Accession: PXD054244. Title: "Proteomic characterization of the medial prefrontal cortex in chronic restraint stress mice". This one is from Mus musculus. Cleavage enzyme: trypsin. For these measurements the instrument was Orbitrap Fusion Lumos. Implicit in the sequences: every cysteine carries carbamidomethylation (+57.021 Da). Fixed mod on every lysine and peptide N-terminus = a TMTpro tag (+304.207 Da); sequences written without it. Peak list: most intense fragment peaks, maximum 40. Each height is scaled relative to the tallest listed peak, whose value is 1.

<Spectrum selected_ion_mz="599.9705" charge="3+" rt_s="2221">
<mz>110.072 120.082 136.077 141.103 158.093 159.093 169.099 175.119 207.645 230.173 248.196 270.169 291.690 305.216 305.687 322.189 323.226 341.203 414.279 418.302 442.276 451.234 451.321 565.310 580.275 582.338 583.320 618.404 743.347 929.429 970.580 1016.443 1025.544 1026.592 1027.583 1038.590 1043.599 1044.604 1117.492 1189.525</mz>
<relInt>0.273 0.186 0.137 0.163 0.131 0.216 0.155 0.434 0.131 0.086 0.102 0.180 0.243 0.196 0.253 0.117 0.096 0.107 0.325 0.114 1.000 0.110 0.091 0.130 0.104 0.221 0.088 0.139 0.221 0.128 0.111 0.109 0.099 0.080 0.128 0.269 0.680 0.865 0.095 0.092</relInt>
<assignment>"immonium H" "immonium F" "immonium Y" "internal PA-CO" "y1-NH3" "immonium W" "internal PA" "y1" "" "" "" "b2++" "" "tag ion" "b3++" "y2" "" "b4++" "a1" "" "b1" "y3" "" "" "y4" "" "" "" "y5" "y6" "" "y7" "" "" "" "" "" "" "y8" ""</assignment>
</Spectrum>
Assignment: HPAATSWYEEFR - 99%
Modifications: only the fixed ones
Molecular formula: C77[13C]7H117N19[15N]2O23
Share of listed intensity explained: 55%
Bond coverage: 11 of 11
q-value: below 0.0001
From protein: F-box/WD repeat-containing protein 5 (Fbxw5, Q9QXW2)
Organism: Mus musculus
Observed mass: 1796.890 Da